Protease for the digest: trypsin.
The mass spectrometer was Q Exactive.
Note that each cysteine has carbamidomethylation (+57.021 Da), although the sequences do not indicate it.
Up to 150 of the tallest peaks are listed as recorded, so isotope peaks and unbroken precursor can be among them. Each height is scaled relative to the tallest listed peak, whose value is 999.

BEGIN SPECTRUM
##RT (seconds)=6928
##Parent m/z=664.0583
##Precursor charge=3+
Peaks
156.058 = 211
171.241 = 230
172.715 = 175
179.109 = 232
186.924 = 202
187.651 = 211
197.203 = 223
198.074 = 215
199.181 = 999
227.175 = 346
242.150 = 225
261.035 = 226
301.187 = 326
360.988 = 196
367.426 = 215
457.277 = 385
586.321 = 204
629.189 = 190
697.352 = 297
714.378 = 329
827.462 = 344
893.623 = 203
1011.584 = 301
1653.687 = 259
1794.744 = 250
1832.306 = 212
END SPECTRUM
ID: ILAPTLAEAVALLQEGVGPK, 0.90
Modifications: none; Theoretical neutral mass: 1989.1510 Da; Explained intensity: 52%; Cleavages seen: 7 of 19; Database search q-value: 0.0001; Measured neutral mass: 1989.153 Da; Residues the ladder does not order: A3-V10, A11-L12, G16-V17, G18-K20
Interpreted peaks: 199.181 (a2) | 227.175 (b2) | 242.150 (internal-LQ) | 301.187 (y3) | 457.277 (y5) | 586.321 (y6) | 697.352 (y7-NH3) | 714.378 (y7) | 827.462 (y8) | 1011.584 (y10)